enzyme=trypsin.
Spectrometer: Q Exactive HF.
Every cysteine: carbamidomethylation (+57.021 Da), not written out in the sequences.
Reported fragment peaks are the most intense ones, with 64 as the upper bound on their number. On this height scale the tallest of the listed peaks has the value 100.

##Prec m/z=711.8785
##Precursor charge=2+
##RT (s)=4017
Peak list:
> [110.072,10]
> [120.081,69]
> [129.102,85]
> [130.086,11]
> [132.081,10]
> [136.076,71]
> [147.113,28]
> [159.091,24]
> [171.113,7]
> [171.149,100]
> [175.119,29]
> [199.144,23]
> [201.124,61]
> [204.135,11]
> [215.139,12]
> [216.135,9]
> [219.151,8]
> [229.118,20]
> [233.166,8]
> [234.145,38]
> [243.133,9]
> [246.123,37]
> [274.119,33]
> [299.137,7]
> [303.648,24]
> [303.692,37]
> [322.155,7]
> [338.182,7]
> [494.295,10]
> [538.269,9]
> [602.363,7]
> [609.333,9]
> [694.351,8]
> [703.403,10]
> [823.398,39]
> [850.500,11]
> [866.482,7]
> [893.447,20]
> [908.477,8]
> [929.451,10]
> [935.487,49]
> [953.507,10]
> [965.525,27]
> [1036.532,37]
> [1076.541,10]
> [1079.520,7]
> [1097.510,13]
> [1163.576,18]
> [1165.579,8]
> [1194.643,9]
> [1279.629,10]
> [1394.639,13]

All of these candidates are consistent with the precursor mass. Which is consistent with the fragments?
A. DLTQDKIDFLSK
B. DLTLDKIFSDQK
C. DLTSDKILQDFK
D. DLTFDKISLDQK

Best fit: A
Matched b and y ions: 10 for A, 3 for B, 3 for C and 4 for D.

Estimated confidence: confident, 99%
What each peak is: 129.102 [y1-18], 120.081 [imm(F)], 201.124 [a2], 234.145 [y2], 147.113 [y1], 965.525 [y8], 229.118 [b2], 850.500 [y7], 130.086 [y1-17], 929.451 [b8], 1076.541 [b9], 494.295 [y4], 1194.643 [y10], 609.333 [y5], 216.135 [y2-18]